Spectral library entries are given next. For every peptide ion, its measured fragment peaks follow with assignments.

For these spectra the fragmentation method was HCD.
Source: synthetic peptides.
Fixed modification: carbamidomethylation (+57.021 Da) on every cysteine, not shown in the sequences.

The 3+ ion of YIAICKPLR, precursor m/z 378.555
110.071 : 2
119.049 : 3
120.081 : 1
129.102 : 9
130.086 : 1
133.043 : 11 <imm. C(cam)>
136.076 : 100 <imm. Y>
147.044 : 5
147.113 : 1
157.134 : 39 <IA-28 internal>
175.119 : 9 <y1>
185.129 : 15 <IA internal>
193.131 : 2 <y3(2+)>
204.138 : 1
232.133 : 1
246.127 : 2 <IC-28 internal>
248.070 : 3
249.160 : 67 <a2>
251.149 : 2
271.122 : 4
272.105 : 4
274.122 : 4 <IC internal>
277.155 : 8 <b2>
288.204 : 2 <y2>
289.133 : 10 <CK internal>
298.212 : 1 <IAI internal>
301.151 : 1
328.681 : 3 <y5-17(2+)>
337.194 : 45 <y5(2+)>
344.172 : 1
345.158 : 6 <AIC internal>
348.191 : 3 <b3>
361.153 : 1
361.198 : 17
367.242 : 1 <y3-18>
368.227 : 2 <y3-17>
383.751 : 2
385.256 : 46 <y3>
393.737 : 24 <y6(2+)>
411.736 : 2
429.255 : 88 <y7(2+)>
461.276 : 1 <b4>
485.797 : 26 <y8(2+)>
494.749 : 1
495.251 : 2
513.351 : 26 <y4>
538.266 : 1
538.771 : 2
582.373 : 2
601.297 : 2
602.301 : 2
656.357 : 3 <y5-17>
673.381 : 66 <y5>
715.385 : 1
786.465 : 9 <y6>
828.463 : 1
857.503 : 4 <y7>
Confidence: 99%

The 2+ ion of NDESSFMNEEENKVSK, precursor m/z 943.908
129.102 : 14 <y1-18>
147.113 : 6 <y1>
186.410 : 4
216.135 : 14 <y2-18>
230.078 : 13 <b2>
234.144 : 23 <y2>
311.492 : 4
319.076 : 4
333.215 : 13 <y3>
355.225 : 4
359.122 : 14 <b3>
446.154 : 10 <b4>
461.308 : 5 <y4>
497.168 : 5
515.176 : 6 <b5-18>
533.192 : 5 <b5>
644.250 : 4
662.243 : 9 <b6-18>
680.251 : 6 <b6>
687.386 : 4
704.398 : 6 <y6>
709.262 : 4
721.337 : 8 <y12(2+)>
764.847 : 20 <y13(2+)>
765.362 : 9
813.355 : 5
815.397 : 5
820.375 : 9 <y14-18(2+)>
827.325 : 4 <b14(2+)>
829.372 : 38 <y14(2+)>
833.444 : 11 <y7>
861.853 : 5 <b15-18(2+)>
877.886 : 5 <y15-18(2+)>
879.395 : 5
886.891 : 12 <y15(2+)>
889.939 : 21
890.428 : 11
899.447 : 5
911.434 : 5
911.962 : 5
915.448 : 4
917.405 : 5
925.428 : 13
925.902 : 9
926.398 : 18
928.910 : 4
934.433 : 17
934.904 : 52 <p-18(2+)>
935.395 : 100 <p-17(2+)>
937.436 : 4
962.491 : 7 <y8>
1039.856 : 4
1054.394 : 5 <b9>
1059.507 : 7 <y9-17>
1076.524 : 28 <y9>
1207.565 : 30 <y10>
1354.627 : 16 <y11>
1357.215 : 4
1441.655 : 17 <y12>
1528.719 : 9 <y13>
1554.618 : 5 <b13>
1625.587 : 4
1653.686 : 14 <b14>
1670.676 : 4
Confidence: 99%

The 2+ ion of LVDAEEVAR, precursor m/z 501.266
110.071 : 1
159.077 : 1 <DA-28 internal>
175.119 : 4 <y1>
185.165 : 56 <a2>
187.072 : 1 <DA internal>
213.160 : 14 <b2>
215.103 : 2 <VD internal>
246.157 : 2 <y2>
316.113 : 1 <DAE internal>
328.187 : 6 <b3>
345.224 : 4 <y3>
445.157 : 2 <DAEE internal>
474.267 : 8 <y4>
544.225 : 1
603.309 : 10 <y5>
674.346 : 20 <y6>
685.401 : 1
771.364 : 2 <y7-18>
772.351 : 3 <y7-17>
789.373 : 100 <y7>
888.442 : 12 <y8>
Confidence: 99%

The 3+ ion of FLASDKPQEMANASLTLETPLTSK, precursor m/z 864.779
109.345 : 8
114.302 : 9
120.080 : 22 <imm. F>
129.105 : 15
147.114 : 19 <y1>
157.665 : 10
182.795 : 12
210.306 : 12
215.138 : 20 <LT internal>
222.116 : 22
233.164 : 49 <a2>
234.145 : 24 <y2>
252.168 : 19
261.159 : 44 <b2>
270.046 : 18
318.469 : 24
331.494 : 21
368.467 : 22
545.329 : 67 <y5>
583.328 : 21
603.176 : 22
609.796 : 26 <b11(2+)>
639.254 : 20
642.473 : 22
646.373 : 52 <y6>
666.819 : 41 <b12(2+)>
701.299 : 23
702.017 : 20
702.335 : 61 <b13(2+)>
703.322 : 23
710.944 : 25
717.372 : 22
737.845 : 21
745.848 : 28 <b14(2+)>
775.422 : 72 <y7>
843.914 : 28 <b16-18(2+)>
853.096 : 21
888.498 : 52 <y8>
889.516 : 38
958.436 : 25
985.205 : 30
989.552 : 100 <y9>
1036.593 : 20
1038.200 : 20
1167.075 : 23
1189.657 : 44 <y11>
1235.606 : 25
1320.813 : 23
1380.927 : 21
1425.580 : 26
1736.785 : 22
Confidence: 99%